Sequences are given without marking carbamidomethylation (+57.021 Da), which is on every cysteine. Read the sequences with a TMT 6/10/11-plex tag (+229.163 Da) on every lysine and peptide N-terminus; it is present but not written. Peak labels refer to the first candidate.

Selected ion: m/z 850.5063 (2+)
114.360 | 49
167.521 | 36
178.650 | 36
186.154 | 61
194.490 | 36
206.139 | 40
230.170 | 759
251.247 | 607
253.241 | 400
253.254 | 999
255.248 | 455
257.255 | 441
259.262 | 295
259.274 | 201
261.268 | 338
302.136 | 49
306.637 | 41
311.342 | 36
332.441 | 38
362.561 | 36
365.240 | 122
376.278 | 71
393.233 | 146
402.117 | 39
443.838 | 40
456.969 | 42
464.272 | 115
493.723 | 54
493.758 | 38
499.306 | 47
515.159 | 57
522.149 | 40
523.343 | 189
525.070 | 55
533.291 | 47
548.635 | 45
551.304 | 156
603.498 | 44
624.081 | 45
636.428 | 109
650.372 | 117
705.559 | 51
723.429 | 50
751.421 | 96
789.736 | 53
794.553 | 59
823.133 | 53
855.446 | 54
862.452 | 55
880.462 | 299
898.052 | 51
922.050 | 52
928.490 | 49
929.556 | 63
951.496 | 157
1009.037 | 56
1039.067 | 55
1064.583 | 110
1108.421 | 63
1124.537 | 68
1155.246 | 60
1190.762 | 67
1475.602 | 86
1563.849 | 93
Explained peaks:
tag ion	230.170
int(TEA)	302.136
a1	365.240
y1	376.278
b1	393.233
b2	464.272
y2	523.343
b3-18	533.291
b3	551.304
y3	636.428
b4	650.372
a5	723.429
b5	751.421
b6-18	862.452
b6	880.462
b7	951.496
b8	1064.583
Best hit: YASVTEALLFK
Match probability: 99%
Mods: only the fixed ones; Formula: C75[13C]8H132N14[15N]2O21; Calculated monoisotopic mass: 1698.9962 Da; Precursor mass error: +1.1 ppm; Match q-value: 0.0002; Protein: Tripartite motif-containing protein 2/3 (MGAL_10B036436, A0A8B6EG28); Protein positions: 317-327

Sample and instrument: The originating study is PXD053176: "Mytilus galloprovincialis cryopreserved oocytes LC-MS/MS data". Organism: Mytilus galloprovincialis. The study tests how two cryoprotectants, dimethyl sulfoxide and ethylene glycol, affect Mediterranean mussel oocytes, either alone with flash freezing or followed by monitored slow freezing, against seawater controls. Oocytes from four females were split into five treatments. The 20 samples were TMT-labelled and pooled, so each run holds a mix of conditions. Proteolysis: trypsin. The data come from LTQ Orbitrap Elite.